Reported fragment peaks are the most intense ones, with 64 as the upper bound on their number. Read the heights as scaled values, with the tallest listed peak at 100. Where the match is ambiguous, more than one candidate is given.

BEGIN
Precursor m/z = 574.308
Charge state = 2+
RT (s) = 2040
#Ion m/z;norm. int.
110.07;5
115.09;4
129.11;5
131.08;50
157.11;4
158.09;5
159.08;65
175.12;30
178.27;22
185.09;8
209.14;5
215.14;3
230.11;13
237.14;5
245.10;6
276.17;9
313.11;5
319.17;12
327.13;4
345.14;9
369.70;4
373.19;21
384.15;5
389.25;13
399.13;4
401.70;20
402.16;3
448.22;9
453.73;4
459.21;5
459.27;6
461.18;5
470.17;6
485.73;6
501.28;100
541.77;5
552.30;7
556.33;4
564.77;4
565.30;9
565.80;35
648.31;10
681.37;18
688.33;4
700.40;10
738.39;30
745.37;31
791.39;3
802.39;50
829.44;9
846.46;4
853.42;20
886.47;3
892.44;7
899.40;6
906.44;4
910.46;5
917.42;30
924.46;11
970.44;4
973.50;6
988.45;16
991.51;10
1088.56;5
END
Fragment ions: 175.12: y1 +R, 319.17: y3 +GS, 448.22: y4 +E, 791.39: y7 +LTE, 892.44: y8 +T, 991.51: y9 +V, 700.40: b6, 829.44: b7 +E, 886.47: b8 +G, 973.50: b9 +S, 157.11: y1-H2O, 158.09: y1-NH3, 565.30: precursor-H2O^2+, 565.80: precursor-NH3^2+
Putative peptide: RVTLTEEGSR
Match probability: 0.99
Runners-up: none in contention
Modifications: none
Calculated monoisotopic mass: 1146.5993 Da
Share of listed intensity explained: 18%
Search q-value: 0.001
Source protein: HTH-type transcriptional regulator TtuA (RHE_CH01122, Q2KB57)
Position in protein: 59-68
Stretches of unproven order: L4-E6

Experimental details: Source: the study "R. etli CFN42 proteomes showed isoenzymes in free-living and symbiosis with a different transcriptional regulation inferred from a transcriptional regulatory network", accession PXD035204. The sample under study is from Rhizobium etli CFN 42. Sample details: strain: CFN42; material: free-living cells; setting: free-living culture; time: 6 h growth; medium: minimal medium with ammonium chloride and succinate. Digestion: trypsin. Tandem mass spectra were obtained on LTQ by means of HCD fragmentation.